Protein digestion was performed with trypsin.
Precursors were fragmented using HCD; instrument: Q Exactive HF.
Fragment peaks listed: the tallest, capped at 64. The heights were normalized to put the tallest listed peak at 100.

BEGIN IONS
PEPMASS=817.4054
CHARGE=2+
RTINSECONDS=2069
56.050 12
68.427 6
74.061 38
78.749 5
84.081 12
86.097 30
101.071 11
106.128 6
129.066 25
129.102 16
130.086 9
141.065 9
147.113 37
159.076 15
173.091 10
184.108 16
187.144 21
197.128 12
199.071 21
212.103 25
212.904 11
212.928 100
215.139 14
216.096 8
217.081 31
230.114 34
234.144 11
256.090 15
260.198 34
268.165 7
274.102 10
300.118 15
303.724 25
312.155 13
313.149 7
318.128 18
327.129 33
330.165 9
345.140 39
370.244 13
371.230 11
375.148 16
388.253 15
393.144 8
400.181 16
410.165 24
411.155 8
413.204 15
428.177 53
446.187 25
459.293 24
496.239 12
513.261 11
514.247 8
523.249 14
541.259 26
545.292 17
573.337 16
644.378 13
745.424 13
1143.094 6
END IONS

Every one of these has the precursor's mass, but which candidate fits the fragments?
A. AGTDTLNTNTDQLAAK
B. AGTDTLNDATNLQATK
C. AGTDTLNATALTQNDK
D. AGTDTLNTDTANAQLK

Answer D: AGTDTLNTDTANAQLK. A count of matched b and y ions gives 5 for A, 5 for B, 5 for C and 11 for D.

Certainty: 99%
Ions assigned: 74.061 is immonium T, 84.081 is immonium K-NH3, 86.097 is immonium L/I, 101.071 is a2+, 129.066 is b2+, 129.102 is y1-H2O+, 130.086 is y1-NH3+, 141.065 is int(GT-H2O), 147.113 is y1+, 159.076 is int(GT), 173.091 is int(TA), 187.144 is int(TL-CO), 197.128 is int(TL-H2O), 199.071 is int(TD-H2O), 212.103 is b3-H2O+, 215.139 is int(TL), 216.096 is int(NT), 217.081 is int(TD), 230.114 is b3+, 260.198 is y2+, 274.102 is int(GTD), 300.118 is int(TDT-H2O), 312.155 is int(DTL-H2O), 318.128 is int(TDT), 327.129 is b4-H2O+, 330.165 is int(DTL), 345.140 is b4+, 370.244 is y3-H2O+, 371.230 is y3-NH3+, 375.148 is int(GTDT), 388.253 is y3+, 428.177 is b5-H2O+, 446.187 is b5+, 459.293 is y4+, 541.259 is b6-H2O+, 573.337 is y5+, 644.378 is y6+, 745.424 is y7+